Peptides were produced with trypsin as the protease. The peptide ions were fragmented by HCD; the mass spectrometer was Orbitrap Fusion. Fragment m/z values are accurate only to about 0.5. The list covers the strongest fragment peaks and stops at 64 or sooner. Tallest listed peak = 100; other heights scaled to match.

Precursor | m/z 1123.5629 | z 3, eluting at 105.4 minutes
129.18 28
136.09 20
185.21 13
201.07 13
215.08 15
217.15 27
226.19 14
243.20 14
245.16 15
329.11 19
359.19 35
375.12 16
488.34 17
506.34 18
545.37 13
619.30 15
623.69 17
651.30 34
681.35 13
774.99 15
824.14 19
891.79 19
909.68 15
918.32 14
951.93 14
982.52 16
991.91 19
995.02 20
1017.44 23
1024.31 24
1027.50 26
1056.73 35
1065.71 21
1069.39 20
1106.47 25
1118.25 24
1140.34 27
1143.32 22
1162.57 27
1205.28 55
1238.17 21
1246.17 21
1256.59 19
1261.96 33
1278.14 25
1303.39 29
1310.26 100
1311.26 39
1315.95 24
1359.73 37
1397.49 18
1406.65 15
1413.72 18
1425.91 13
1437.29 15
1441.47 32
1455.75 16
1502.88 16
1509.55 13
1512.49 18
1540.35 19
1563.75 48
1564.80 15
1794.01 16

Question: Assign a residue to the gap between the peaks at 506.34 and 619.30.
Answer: Between the peaks lies a gap of 112.96, matching leucine or isoleucine (L/I), for which the residue mass is 113.08.

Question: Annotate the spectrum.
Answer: y(3) +PSR at 359.19, y(4) +F at 506.34, y(5) +L at 619.30, y(14) at 1563.75, y(18)(2+) at 1024.31, y(19)(2+) +Y at 1106.47, y(21)(2+) +PT at 1205.28, y(22)(2+) +L at 1261.96, y(23)(2+) +P at 1310.26, y(24)(2+) +V at 1359.73, y(25)(2+) +Y at 1441.47, y(27)(2+) +AA at 1512.49, b(2) +MI at 245.16, b(5) +TAA at 488.34, b(6) +Y at 651.30, b(17)(2+) at 951.93, a(2) at 217.15, Imm-Y at 136.09, y(14) isotope at 1564.80

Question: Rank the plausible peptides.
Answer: {"MITAAYVPLPTYHSLFPDSMTSTQPLFPSR": "very strong"}